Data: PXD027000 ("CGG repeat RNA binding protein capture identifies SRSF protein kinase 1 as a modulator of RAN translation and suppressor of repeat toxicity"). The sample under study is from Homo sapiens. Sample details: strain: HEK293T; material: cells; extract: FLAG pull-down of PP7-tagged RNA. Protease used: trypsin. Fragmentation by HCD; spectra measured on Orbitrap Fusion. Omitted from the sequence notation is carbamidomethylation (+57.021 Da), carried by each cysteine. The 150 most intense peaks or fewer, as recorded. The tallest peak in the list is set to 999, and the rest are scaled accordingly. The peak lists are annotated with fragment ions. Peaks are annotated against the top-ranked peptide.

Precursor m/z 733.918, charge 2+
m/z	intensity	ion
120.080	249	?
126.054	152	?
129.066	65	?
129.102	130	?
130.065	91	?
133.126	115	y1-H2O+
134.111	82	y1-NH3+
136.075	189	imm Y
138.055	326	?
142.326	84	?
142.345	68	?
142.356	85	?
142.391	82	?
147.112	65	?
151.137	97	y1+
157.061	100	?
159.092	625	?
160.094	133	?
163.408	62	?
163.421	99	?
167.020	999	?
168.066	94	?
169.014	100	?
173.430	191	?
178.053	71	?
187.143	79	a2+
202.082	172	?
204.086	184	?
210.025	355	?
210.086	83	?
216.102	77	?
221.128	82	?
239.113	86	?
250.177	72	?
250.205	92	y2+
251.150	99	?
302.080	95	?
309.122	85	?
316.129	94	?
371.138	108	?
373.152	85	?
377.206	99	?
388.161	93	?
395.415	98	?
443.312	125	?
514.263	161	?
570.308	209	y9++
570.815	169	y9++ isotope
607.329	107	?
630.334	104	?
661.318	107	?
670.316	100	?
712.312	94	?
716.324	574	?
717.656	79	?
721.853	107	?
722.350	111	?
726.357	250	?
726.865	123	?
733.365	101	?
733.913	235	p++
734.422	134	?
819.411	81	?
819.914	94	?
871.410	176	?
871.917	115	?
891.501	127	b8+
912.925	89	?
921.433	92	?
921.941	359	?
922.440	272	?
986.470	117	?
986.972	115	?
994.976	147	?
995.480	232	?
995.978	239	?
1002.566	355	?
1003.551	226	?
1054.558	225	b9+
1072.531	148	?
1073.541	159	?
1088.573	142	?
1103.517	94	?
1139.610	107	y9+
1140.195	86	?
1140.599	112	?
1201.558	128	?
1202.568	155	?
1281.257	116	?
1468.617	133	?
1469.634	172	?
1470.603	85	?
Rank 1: LTLHGLQQYYVK(+4.03) [80%]